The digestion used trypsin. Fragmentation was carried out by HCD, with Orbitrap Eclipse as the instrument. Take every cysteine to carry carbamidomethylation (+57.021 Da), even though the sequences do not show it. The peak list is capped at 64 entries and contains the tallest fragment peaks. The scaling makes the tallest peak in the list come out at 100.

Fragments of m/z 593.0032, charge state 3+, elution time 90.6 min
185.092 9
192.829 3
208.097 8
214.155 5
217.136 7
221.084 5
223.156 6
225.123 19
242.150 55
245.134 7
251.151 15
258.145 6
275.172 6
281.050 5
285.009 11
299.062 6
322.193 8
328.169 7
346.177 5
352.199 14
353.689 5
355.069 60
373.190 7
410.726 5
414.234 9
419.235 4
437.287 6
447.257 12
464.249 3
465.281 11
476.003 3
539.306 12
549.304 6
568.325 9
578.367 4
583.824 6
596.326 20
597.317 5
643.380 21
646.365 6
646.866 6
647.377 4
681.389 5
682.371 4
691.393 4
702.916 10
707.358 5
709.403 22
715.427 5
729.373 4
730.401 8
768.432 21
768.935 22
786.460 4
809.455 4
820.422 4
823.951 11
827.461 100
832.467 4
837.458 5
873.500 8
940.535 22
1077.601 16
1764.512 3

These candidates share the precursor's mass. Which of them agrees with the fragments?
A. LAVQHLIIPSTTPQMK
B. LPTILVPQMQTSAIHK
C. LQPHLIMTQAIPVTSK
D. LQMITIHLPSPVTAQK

Candidate D, LQMITIHLPSPVTAQK.

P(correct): 99%
What each peak is:
* 185.092 = internal-PS
* 214.155 = a2
* 217.136 = internal-MI-CO
* 223.156 = internal-IH-CO
* 225.123 = b2-NH3
* 242.150 = b2
* 245.134 = internal-MI
* 251.151 = internal-IH
* 258.145 = y2-NH3
* 275.172 = y2
* 322.193 = y6++
* 328.169 = internal-MIT-H2O
* 346.177 = internal-MIT
* 352.199 = internal-TIH
* 373.190 = b3
* 410.726 = b7-NH3++
* 414.234 = y8++
* 419.235 = b7++
* 447.257 = y4
* 465.281 = internal-ITIH
* 539.306 = y10++
* 643.380 = y6
* 646.365 = y12++
* 646.866 = y12++ isotope
* 702.916 = y13++
* 730.401 = y7
* 768.432 = y14++
* 768.935 = y14++ isotope
* 809.455 = y8-H2O
* 823.951 = y15-NH3++
* 827.461 = y8
* 832.467 = y15++
* 837.458 = b7
* 940.535 = y9
* 1077.601 = y10